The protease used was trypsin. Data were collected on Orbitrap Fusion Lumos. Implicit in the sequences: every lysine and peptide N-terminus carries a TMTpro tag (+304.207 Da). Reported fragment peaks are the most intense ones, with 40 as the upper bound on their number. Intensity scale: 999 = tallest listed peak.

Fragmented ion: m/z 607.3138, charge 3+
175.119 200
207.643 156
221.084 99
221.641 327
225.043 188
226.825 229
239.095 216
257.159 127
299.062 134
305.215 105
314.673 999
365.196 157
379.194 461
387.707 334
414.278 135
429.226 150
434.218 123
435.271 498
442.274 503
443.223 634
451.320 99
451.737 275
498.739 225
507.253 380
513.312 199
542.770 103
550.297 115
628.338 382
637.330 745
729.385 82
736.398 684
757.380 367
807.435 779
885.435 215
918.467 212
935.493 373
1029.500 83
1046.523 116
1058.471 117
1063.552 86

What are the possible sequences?
* HADEQQAVSDFIR - firm

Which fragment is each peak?
175.12 -> y1+, 221.64 -> b1++, 257.16 -> b2++, 305.22 -> whole tag, 314.67 -> b3++, 379.19 -> b4++, 414.28 -> a1+, 434.22 -> b5-H2O++, 435.27 -> y3+, 442.27 -> b1+, 443.22 -> b5++, 498.74 -> b6-NH3++, 507.25 -> b6++, 513.31 -> b2+, 542.77 -> b7++, 550.30 -> y4+, 628.34 -> b3+, 637.33 -> y5+, 729.39 -> a4+, 736.40 -> y6+, 757.38 -> b4+, 807.44 -> y7+, 885.44 -> b5+, 918.47 -> y8-NH3+, 935.49 -> y8+, 1046.52 -> y9-NH3+, 1063.55 -> y9+

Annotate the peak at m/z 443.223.
That's b5++ at m/z 443.223, in other words the first 5 residues (HADEQ), charge 2+.

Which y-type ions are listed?
y1, y3, y4, y5, y6, y7, y8 and y9.